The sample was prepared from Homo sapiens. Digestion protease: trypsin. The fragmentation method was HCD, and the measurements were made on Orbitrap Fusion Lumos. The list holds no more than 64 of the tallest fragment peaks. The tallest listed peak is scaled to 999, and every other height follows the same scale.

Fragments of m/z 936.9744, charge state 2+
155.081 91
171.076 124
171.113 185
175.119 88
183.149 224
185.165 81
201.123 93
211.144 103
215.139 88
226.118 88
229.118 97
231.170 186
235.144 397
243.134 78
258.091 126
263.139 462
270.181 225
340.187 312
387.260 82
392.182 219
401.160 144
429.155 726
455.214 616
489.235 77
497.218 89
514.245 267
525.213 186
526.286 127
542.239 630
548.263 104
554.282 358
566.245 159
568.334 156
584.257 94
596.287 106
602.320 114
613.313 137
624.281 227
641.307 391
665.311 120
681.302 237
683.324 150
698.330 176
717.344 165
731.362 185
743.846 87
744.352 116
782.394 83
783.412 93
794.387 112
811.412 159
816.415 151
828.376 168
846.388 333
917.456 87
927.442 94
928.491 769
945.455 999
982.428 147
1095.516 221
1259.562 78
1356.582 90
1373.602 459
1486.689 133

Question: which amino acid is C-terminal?
V, that is, valine.

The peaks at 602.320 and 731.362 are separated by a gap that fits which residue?
The peaks are 129.042 apart, matching glutamate (E) with residue mass 129.043.

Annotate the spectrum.
231.170: y2 +LV; 387.260: y4 +VG; 928.491: y9; 263.139: b2 +YV; 392.182: b3 +E; 489.235: b4 +P; 602.320: b5 +I; 731.362: b6 +E; 846.388: b7 +D; 945.455: b8 +V; 1259.562: b11 +PC(cam)G; 1373.602: b12 +N; 1486.689: b13 +I; 270.181: y3-H2O; 828.376: b7-H2O; 927.442: b8-H2O; 1356.582: b12-NH3; 235.144: a2; 917.456: a8; 340.187: EPI internal; 429.155: PC(cam)GN internal; 455.214: PIED internal; 542.239: PC(cam)GNI internal; 554.282: PIEDV internal; 641.307: PC(cam)GNIV internal

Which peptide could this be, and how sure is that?
YVEPIEDVPC(cam)GNIVGLV - 99%

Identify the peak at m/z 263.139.
The annotation at m/z 263.139 is b2, which stands for the first 2 residues (YV), charge 1+.

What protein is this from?
Elongation factor 2 (EEF2, P13639), residues 457 to 473.

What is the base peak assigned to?
m/z 945.455 is b8: the first 8 residues (YVEPIEDV), charge 1+.

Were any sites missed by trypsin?
No missed sites.